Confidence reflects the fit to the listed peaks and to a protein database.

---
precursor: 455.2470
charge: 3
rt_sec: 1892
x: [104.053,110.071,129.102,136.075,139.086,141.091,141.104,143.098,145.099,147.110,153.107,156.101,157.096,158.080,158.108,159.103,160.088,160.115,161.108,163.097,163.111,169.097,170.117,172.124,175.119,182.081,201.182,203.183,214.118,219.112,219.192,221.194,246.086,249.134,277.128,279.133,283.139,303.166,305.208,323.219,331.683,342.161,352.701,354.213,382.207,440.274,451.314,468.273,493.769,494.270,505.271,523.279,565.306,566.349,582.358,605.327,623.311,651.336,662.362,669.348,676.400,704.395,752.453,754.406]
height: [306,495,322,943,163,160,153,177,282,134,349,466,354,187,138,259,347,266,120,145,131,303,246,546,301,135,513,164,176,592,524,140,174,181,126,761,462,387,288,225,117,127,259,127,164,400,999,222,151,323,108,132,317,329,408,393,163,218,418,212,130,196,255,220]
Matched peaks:
110.071,immonium H
136.075,immonium Y
182.081,y1
279.133,y2
283.139,internal-PAN
303.166,b2^2+
305.208,tag ion
352.701,b3^2+
382.207,internal-VPAN
440.274,a1
468.273,b1
493.769,b6^2+
605.327,b2
676.400,a3
704.395,b3
Top hit: (+304.21)-YHVPANVPY (prob. 0.95)
Calculated mass: 1362.7239 Da | Species: Penaeus vannamei

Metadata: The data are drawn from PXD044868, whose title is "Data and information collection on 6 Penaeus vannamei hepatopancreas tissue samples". Species sampled: Penaeus vannamei. Conditions of this sample: material: hepatopancreas; treatment: white spot syndrome virus infection; time: 12 h post infection. The sample was digested using trypsin. Data were collected on Q Exactive HF.